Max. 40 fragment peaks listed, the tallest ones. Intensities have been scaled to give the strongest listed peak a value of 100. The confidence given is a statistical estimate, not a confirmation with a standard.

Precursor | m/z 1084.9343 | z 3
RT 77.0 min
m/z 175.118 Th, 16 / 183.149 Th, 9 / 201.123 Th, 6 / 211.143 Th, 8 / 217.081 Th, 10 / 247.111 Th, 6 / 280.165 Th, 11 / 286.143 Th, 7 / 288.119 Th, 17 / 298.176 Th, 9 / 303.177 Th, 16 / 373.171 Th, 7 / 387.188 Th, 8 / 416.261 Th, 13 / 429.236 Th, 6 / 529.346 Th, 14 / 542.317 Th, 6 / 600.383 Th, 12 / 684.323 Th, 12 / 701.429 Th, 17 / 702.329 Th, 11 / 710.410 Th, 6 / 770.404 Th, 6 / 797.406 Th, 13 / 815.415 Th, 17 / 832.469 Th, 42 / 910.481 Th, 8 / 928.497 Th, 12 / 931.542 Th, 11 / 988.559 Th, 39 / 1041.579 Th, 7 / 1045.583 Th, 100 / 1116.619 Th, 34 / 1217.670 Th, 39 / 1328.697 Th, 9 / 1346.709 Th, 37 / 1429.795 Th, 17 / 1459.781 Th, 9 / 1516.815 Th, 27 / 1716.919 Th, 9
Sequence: SEAVSDLLLLDVAPLSLGIETAGGVMTALIQR
ID confidence: very high, 99%
PTMs: none
Calculated monoisotopic mass: 3251.7687 Da
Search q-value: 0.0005
Neutral mass: 3251.781 Da
Annotated peaks: 175.12 is y1, 183.15 is internal-PL-CO, 201.12 is internal-LS, 211.14 is internal-PL, 217.08 is b2, 280.17 is internal-PLS-H2O, 288.12 is b3, 298.18 is internal-PLS, 303.18 is y2, 373.17 is internal-AVSD, 387.19 is b4, 416.26 is y3, 429.24 is internal-SDLL, 529.35 is y4, 600.38 is y5, 684.32 is b7-H2O, 701.43 is y6, 702.33 is b7, 797.41 is b8-H2O, 815.42 is b8, 832.47 is y7, 910.48 is b9-H2O, 928.50 is b9, 931.54 is y8, 988.56 is y9, 1041.58 is b10, 1045.58 is y10, 1116.62 is y11, 1217.67 is y12, 1328.70 is y13-H2O, 1346.71 is y13, 1459.78 is y14, 1516.82 is y15, 1716.92 is y17

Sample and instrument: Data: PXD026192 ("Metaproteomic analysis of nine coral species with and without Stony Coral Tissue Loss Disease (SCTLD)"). Sample details: organism: Meandrina meandrites; material: coral nubbin (tissue with skeleton). Proteins were cut into peptides with trypsin. MS/MS acquired on Orbitrap Fusion Lumos.